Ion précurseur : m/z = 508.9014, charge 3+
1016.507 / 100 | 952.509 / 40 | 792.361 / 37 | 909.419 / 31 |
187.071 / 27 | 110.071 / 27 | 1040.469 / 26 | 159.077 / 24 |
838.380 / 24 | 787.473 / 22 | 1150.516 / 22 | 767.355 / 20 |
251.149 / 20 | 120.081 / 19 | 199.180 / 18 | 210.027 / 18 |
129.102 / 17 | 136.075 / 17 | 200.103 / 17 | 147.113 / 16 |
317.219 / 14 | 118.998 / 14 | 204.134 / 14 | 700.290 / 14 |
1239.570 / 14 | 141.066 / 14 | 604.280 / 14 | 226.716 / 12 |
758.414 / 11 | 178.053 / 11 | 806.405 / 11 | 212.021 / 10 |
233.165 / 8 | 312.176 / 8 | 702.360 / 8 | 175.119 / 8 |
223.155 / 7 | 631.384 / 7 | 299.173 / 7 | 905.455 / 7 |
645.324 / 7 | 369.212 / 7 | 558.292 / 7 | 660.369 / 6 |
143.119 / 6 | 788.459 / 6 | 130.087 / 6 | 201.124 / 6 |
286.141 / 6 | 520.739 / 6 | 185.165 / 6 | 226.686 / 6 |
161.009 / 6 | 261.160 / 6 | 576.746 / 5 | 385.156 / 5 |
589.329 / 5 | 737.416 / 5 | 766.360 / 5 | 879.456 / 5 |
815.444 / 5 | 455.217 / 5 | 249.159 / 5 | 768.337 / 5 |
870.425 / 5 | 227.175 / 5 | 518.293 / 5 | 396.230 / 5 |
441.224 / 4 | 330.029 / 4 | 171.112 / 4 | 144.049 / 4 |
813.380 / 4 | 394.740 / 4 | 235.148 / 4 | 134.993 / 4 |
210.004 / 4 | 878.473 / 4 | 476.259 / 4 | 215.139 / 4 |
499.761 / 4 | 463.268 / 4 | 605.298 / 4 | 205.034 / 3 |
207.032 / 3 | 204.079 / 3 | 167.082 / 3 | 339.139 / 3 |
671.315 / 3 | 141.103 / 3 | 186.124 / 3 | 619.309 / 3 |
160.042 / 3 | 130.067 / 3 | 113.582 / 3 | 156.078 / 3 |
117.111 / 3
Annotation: imm(H) (110.071), imm(Y) (136.075), a2+ (159.077), y1+ (175.119), b2+ (187.071), b3+ (286.141), int VAQ (299.173), y2+ (312.176), y3+ (441.224), y7++ (455.217), y8++ (520.739), y4+ (604.280), y5+ (767.355), y6+ (838.380), y7+ (909.419), y8+ (1040.469), y9-H2O+ (1150.516), y10+ (1239.570)
Suggested sequence: GEVAQMAAYYEHR 99%
Modified residues: none | Error: -0.2 ppm | Backbone bonds with an ion: 10 of 12 | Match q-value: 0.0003 | Species: Homo sapiens | Measured neutral mass: 1523.682 Da

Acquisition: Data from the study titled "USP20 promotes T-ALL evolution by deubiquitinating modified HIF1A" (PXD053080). Sample from Homo sapiens. Experimental condition: material: cell lysate immunoprecipitate; genotype: USP20-Flag overexpression; treatment: anti-Flag (USP20-Flag) pull-down. Digestion protease: trypsin. Measured on Orbitrap Exploris 480. Where isotope peaks gave a fragment's charge, it was converted to its singly charged m/z.